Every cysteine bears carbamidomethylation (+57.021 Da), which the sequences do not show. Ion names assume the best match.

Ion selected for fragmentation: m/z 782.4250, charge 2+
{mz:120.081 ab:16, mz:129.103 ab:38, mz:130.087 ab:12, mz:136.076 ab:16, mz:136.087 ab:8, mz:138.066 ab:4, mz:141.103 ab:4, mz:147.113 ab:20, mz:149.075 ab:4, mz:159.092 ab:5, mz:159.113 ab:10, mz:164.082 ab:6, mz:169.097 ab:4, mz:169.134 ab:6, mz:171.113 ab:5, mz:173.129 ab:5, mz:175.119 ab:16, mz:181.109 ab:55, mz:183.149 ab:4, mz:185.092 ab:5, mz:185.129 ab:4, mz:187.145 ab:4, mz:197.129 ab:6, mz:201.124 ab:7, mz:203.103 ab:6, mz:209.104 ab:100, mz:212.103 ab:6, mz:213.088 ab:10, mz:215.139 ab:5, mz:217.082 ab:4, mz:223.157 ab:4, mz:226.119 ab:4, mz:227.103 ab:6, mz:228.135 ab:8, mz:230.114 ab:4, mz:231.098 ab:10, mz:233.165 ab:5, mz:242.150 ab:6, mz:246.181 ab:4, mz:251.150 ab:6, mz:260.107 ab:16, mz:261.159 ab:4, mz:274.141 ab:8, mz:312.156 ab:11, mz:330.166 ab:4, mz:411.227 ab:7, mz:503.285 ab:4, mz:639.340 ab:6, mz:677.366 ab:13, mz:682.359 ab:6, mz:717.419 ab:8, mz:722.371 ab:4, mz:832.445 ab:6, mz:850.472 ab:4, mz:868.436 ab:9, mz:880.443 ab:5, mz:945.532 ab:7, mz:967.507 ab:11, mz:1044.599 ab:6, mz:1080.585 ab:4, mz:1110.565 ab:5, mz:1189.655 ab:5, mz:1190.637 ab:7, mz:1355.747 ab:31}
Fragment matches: 147.113 is y1 +K; 246.181 is y2 +V; 503.285 is y4 +EQ; 717.419 is y6 +TL; 832.445 is y7 +D; 945.532 is y8 +L; 1044.599 is y9 +V; 1355.747 is y12 +PDV; 209.104 is b2 +HA; 129.103 is y1-H2O; 130.087 is y1-NH3; 181.109 is a2; 312.156 is PDV internal; 330.166 is LDT internal; 411.227 is PDVV internal; 639.340 is PDVVLD internal
Matches:
- HAPDVVLDTLEQVK, 99%
Formula: C69H114N18O23
Calculated mass: 1562.8304 Da
Share of listed intensity explained: 50%
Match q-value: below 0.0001
Species: Homo sapiens
Precursor neutral mass: 1562.835 Da
Order not shown by the fragments: H1-A2, P3-V5, T9-L10, E11-Q12

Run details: Origin (species): Homo sapiens. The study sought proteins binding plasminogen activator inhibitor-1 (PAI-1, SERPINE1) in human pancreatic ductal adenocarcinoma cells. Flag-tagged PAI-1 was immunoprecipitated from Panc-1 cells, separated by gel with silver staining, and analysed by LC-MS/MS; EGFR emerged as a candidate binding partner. Conditions of this sample: strain: Panc-1; material: pancreatic ductal adenocarcinoma cells; treatment: pull-down with bait Flag-PAI-1; extract: anti-Flag immunoprecipitate. Digestion: trypsin. Tandem mass spectra were obtained on Q Exactive Plus by means of HCD fragmentation.